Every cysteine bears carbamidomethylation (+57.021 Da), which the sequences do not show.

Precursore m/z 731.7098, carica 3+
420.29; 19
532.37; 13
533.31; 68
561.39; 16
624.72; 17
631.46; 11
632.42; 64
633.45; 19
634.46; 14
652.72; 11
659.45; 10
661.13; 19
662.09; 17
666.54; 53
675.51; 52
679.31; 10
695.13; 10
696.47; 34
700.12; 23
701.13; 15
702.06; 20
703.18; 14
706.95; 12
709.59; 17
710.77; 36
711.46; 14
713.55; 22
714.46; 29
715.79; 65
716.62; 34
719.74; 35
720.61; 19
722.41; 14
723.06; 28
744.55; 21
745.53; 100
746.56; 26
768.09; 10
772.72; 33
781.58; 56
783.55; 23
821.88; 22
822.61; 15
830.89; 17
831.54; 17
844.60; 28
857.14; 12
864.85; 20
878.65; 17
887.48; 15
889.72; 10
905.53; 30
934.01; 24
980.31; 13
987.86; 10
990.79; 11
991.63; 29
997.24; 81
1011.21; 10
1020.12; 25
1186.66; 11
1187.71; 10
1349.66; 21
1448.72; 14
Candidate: VTYTPHVDTGDYVIVIN[Deamidated]ASK 95%
Modifications: deamidation on N17 | Calculated mass: 2192.1001 Da | Bond coverage: 7 of 19 | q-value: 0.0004 | Organism: Staphylococcus aureus | Residues the ladder does not order: V1-T2, Y3-D11, N17-K20
Peak assignments: 420.29 -> y4, 533.31 -> y5, 632.42 -> y6, 745.53 -> y7, 844.60 -> y8, 997.24 -> y18^2+, 1186.66 -> b11, 1349.66 -> b12, 675.51 -> b12^2+, 1448.72 -> b13, 781.58 -> b14^2+, 830.89 -> b15^2+, 887.48 -> b16^2+, 666.54 -> b12-18^2+, 772.72 -> b14-18^2+, 878.65 -> b16-18^2+, 633.45 -> y6 iso1, 746.56 -> y7 iso1, 1187.71 -> b11 iso1

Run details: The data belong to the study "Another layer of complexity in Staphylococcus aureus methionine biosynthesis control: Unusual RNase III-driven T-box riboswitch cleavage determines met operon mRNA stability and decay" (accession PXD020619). organism=Staphylococcus aureus subsp. aureus str. Newman. Experimental condition: strain: Newman; material: cells; medium: chemically defined medium without methionine; treatment: methionine addition after methionine deprivation; dose: 10 mM methionine; time: 60 min after methionine addition; method: Orbitrap Elite, label-free. Proteins were proteolysed with trypsin. For these spectra the fragmentation method was CID. Fragments were measured at unit resolution, so match them within 0.5 m/z.